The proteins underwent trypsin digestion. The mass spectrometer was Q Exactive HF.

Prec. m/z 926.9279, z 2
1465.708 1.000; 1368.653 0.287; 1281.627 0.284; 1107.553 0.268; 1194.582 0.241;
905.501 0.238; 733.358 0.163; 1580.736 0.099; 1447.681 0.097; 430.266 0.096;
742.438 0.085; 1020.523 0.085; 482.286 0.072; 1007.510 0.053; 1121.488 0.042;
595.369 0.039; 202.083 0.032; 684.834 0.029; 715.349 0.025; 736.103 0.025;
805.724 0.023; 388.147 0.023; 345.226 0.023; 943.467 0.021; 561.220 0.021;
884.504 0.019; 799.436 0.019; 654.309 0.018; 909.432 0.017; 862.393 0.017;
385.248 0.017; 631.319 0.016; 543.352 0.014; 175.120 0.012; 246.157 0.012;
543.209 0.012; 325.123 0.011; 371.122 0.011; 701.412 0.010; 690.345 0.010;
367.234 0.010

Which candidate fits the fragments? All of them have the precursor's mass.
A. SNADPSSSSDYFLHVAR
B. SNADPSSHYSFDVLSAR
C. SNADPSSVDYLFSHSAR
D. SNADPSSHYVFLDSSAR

A: SNADPSSSSDYFLHVAR. The matched b and y ions number 18 for A, 11 for B, 11 for C and 11 for D.

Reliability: 99%
Fragment matches: y1 = 175.120, b2 = 202.083, y2 = 246.157, y3 = 345.226, b4-NH3 = 371.122, b4 = 388.147, y4 = 482.286, internal-PSSSSD = 561.220, y5 = 595.369, y12++ = 684.834, y13++ = 733.358, y6 = 742.438, y7 = 905.501, y8 = 1020.523, y9 = 1107.553, y10 = 1194.582, y11 = 1281.627, y12 = 1368.653, y13 = 1465.708, y14 = 1580.736